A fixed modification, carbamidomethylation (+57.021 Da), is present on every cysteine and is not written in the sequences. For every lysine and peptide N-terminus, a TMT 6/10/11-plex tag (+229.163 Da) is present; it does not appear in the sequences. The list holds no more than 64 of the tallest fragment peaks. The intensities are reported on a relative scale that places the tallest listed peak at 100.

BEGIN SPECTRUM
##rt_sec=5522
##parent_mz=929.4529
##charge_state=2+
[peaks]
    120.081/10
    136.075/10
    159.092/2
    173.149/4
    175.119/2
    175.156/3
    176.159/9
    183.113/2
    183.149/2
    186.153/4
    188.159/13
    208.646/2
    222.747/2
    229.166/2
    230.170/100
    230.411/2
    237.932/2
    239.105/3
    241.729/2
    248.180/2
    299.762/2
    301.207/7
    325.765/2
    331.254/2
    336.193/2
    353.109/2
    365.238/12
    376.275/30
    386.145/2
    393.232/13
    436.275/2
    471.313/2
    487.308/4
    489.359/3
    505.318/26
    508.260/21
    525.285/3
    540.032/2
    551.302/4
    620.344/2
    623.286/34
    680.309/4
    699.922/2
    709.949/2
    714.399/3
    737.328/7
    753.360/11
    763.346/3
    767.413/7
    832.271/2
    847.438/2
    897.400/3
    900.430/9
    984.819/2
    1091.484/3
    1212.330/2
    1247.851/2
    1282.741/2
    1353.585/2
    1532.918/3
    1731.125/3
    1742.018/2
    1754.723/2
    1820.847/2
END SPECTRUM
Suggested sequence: YDDGTFYFDEK
ID confidence: 99%
Also possible: none close
Modified residues: only the fixed ones
Mass error: +2.0 ppm
Intensity explained: 65%
Measured neutral mass: 1856.891 Da
Order not shown by the fragments: T5-Y7
Fragment assignments: 120.081 is Imm-F | 136.075 is Imm-Y | 230.170 is tag ion | 365.238 is a1 | 376.275 is y1 | 393.232 is b1 | 487.308 is y2-H2O | 505.318 is y2 | 508.260 is b2 | 620.344 is y3 | 623.286 is b3 | 680.309 is b4 | 763.346 is b5-H2O | 767.413 is y4 | 1091.484 is b7 | 1353.585 is b9

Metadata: The digestion used trypsin. The mass spectrometer used was Q Exactive, with HCD as the fragmentation method.